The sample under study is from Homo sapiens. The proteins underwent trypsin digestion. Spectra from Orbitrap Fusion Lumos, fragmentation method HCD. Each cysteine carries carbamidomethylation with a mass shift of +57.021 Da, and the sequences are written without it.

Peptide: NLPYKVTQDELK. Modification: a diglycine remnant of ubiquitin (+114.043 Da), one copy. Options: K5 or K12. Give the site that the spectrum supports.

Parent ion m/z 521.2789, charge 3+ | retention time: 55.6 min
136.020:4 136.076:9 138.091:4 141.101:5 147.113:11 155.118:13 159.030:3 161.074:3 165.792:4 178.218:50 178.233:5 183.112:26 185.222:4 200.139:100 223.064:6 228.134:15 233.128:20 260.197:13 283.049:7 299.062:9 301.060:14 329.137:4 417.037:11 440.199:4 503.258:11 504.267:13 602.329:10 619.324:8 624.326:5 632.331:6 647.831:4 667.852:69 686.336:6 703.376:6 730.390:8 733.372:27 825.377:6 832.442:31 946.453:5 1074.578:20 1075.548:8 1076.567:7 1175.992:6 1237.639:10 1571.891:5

It is K5, and not K12, that fits y4 at 504.267, y6 at 733.372 and y7 at 832.442. Assigned site K5: NLPYK[GG]VTQDELK.

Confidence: firm
Fragment ions:
147.113: y1 +K
260.197: y2 +L
504.267: y4 +DE
632.331: y5 +Q
733.372: y6 +T
832.442: y7 +V
1074.578: y8 +K[GG]
1237.639: y9 +Y
619.324: y9++
667.852: y10++ +P
228.134: b2 +NL
730.390: b5 +PYK[GG]
200.139: a2
503.258: int. PYK[GG]
602.329: int. PYK[GG]V
703.376: int. PYK[GG]VT
136.076: imm Y